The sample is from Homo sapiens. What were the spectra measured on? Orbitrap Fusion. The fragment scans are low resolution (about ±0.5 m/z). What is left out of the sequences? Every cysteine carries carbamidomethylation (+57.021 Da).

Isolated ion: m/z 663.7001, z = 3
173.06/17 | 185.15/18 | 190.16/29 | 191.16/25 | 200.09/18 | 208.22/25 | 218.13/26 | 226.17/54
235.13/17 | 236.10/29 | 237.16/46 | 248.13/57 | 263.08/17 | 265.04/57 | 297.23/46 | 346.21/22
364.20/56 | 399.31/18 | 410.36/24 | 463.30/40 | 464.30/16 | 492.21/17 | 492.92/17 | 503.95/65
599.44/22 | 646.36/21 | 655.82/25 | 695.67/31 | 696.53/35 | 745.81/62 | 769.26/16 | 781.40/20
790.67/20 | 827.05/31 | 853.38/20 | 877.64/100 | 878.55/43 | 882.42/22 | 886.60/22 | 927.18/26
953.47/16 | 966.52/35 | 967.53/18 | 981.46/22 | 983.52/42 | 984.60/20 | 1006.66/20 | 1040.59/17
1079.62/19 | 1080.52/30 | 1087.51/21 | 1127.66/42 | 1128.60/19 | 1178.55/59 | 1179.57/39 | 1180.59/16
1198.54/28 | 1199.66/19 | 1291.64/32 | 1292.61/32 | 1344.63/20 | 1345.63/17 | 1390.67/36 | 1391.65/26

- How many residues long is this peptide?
  18 residues long.

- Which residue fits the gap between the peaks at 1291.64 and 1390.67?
  A difference of 99.03 is observed; it matches valine (V), residue mass 99.07.

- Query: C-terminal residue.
  Lysine [K].

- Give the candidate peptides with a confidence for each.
  K[Label:13C(6)15N(2)]VTYVVIGDGR[Label:13C(6)15N(4)]DEEIAAK[Label:13C(6)15N(2)]
Estimated probability: 99%

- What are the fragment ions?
  877.64	y16++
503.95	y9++
745.81	y14++
1178.55	y11
226.17	y2
297.23	y3
983.52	b9
1179.57	y11 isotope
1390.67	y13
1292.61	y12 isotope
1291.64	y12
827.05	y15++
695.67	y13++
236.10	b2
1391.65	y13 isotope
927.18	y17++
218.13	b2-H2O
208.22	a2 or y2-H2O
410.36	y4
882.42	b16++
599.44	b5
646.36	y12++
790.67	b14++
984.60	b9 isotope
781.40	b14-H2O++
492.21	b9++
1040.59	b10

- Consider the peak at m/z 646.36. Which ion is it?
  The peak at m/z 646.36 is y12++: the last 12 residues (IGDGRDEEIAAK), charge 2+.